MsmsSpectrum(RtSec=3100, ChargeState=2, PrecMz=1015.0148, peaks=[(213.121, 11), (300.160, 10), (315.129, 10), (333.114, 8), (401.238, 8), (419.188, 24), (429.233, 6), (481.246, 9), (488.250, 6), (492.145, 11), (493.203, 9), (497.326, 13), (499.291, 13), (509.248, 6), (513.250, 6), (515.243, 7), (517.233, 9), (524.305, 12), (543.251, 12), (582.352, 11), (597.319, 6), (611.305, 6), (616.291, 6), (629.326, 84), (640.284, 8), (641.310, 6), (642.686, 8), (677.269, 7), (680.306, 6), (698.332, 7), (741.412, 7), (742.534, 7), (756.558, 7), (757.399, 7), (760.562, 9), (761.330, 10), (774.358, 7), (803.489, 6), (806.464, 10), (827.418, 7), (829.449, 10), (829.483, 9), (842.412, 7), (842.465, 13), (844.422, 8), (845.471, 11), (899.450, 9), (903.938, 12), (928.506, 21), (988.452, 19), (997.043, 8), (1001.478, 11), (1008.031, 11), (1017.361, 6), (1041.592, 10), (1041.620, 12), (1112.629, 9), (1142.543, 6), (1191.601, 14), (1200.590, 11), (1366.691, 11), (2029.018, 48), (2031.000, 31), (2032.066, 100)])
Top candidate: TDDIALC[Carbamidomethyl]QAIVSIPIDER (confidence 90%)
PTMs: carbamidomethylation on C7 | Chemical formula: C86H145N23O31S | Calculated mass: 2028.0198 Da | Mass error: -2.3 ppm | Share of listed intensity explained: 18% | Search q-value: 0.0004 | Organism: Caulobacter vibrioides | Cleavage: one end was not made by the enzyme
Fragment annotation: {"419.188": "y3", "515.243": "y4-NH3", "611.305": "b6-H2O", "757.399": "y13++", "829.449": "y7", "928.506": "y8", "1041.592": "y9", "1112.629": "y10", "1200.590": "b11", "2029.018": "prec"}

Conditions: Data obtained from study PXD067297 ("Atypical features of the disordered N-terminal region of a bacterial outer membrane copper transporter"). organism=Caulobacter vibrioides NA1000. Recorded for this sample: strain: NA1000; medium: PYE. The digest was prepared with trypsin. Which instrument? timsTOF Pro.